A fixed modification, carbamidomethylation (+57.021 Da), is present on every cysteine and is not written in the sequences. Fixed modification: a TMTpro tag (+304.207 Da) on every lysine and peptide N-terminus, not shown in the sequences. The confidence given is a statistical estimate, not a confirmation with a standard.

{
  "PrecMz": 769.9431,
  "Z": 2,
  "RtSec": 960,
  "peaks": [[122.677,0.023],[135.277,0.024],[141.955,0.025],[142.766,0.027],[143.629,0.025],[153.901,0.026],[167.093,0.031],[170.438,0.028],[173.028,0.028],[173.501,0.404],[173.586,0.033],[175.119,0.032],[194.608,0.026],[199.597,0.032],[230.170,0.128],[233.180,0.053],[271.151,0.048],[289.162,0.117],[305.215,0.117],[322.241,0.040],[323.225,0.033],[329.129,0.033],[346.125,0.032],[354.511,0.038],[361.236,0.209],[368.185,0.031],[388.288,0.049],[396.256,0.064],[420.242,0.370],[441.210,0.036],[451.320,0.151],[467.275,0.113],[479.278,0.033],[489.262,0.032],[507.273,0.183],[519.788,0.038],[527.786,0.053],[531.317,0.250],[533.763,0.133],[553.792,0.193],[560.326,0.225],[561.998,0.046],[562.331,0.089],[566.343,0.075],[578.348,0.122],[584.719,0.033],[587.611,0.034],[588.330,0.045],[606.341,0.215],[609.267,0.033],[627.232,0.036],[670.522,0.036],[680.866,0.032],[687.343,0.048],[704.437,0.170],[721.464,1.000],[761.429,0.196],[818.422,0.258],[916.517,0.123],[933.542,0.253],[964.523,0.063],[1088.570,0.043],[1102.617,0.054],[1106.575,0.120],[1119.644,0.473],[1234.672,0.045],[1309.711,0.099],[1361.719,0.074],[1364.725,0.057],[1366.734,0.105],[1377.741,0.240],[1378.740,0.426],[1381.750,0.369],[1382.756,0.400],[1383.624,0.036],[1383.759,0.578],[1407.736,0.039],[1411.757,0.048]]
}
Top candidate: DSVPDNRK (85%); else something else (15%)
PTMs: only the fixed ones; Molecular formula: C53[13C]14H113N15[15N]4O21; Calculated monoisotopic mass: 1537.8710 Da; Precursor error: +0.5 ppm; Measured neutral mass: 1537.872 Da; Order not shown by the fragments: P4-D5, N6-R7
Peak identities: {"y1": 451.320, "y3": 721.464, "y5": 933.542, "y5^2+": 467.275, "y7": 1119.644, "y7^2+": 560.326, "b1": 420.242, "b2": 507.273, "b3": 606.341, "b5": 818.422, "b7": 1088.570, "y3-17": 704.437, "y5-17": 916.517, "y7-17": 1102.617, "b2-18": 489.262, "b3-18": 588.330, "a2": 479.278, "a3": 578.348, "p-17^2+": 761.429, "internal-NR": 271.151, "whole tag": 305.215}

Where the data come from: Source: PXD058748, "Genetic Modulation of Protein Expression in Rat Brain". Sample: Rattus norvegicus. Brain proteomes of two parental rat strains and 29 HXB/BXH recombinant inbred strains were profiled by TMT-based proteomics to map genetic regulation of protein expression. Runs are fractions of pooled TMT-labelled samples, so individual strains are mixed within each run. Sample details: material: whole brain. Proteins were digested with trypsin. Spectra were acquired by HCD fragmentation; the instrument was Orbitrap Fusion.